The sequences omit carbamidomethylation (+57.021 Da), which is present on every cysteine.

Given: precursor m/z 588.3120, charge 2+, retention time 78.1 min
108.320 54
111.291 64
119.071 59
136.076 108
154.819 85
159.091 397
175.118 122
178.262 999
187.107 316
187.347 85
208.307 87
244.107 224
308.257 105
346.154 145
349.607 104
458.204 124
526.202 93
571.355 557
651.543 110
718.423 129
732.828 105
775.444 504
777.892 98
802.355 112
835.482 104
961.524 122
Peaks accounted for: 159.091 imm W | 175.118 y1 | 187.107 a2 | 244.107 internal WG | 458.204 b4 | 571.355 y5 | 718.423 y6 | 775.444 y7 | 961.524 y8
Top hit: DVWGFPSVLR (confidence 0.99)
PTMs: none
Calculated monoisotopic mass: 1174.6135 Da
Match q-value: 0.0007
Protein match: Immunoglobulin heavy constant mu (IGHM, A0A2I3MWE6)
Protein positions: 109-118
Observed mass: 1174.609 Da

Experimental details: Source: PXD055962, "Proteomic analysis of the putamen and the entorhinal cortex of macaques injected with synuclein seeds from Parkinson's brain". Sample conditions: organism: Papio (baboon). The enzyme used for digestion was trypsin. For these measurements the instrument was Orbitrap Fusion Lumos and fragmentation was done by HCD.